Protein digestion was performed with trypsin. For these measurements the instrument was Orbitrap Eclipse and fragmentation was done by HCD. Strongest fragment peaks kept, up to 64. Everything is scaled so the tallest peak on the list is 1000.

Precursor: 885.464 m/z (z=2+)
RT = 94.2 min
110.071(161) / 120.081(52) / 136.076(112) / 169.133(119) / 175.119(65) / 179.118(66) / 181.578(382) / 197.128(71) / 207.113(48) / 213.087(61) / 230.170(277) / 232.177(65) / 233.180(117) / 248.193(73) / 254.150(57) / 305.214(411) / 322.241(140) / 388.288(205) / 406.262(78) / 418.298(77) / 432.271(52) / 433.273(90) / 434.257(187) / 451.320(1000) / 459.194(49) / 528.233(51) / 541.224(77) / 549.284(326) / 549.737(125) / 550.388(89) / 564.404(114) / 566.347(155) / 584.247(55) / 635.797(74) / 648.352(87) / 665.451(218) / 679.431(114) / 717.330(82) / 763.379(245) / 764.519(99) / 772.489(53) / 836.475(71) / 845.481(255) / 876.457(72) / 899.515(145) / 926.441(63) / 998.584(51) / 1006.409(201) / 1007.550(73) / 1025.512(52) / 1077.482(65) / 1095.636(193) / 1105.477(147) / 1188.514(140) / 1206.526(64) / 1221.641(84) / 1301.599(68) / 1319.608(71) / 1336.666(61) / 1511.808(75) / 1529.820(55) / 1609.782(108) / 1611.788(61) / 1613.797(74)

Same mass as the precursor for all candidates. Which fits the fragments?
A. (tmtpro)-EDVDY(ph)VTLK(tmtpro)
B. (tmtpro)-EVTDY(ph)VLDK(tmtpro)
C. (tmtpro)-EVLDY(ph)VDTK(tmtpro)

Best fit: A

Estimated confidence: 99%
Matched peaks:
- 451.32: y1
- 564.40: y2
- 665.45: y3
- 764.52: y4
- 1007.55: y5
- 1221.64: y7
- 1336.67: y8
- 434.26: b1
- 549.28: b2
- 648.35: b3
- 763.38: b4
- 1006.41: b5
- 1105.48: b6
- 1206.53: b7
- 1319.61: b8
- 1188.51: b7-H2O
- 1301.60: b8-H2O
- 406.26: a1
- 1077.48: a6
- 836.48: parent-H3PO4^2
- 876.46: parent-H2O^2
- 136.08: imm(Y)
- 305.21: cleaved tag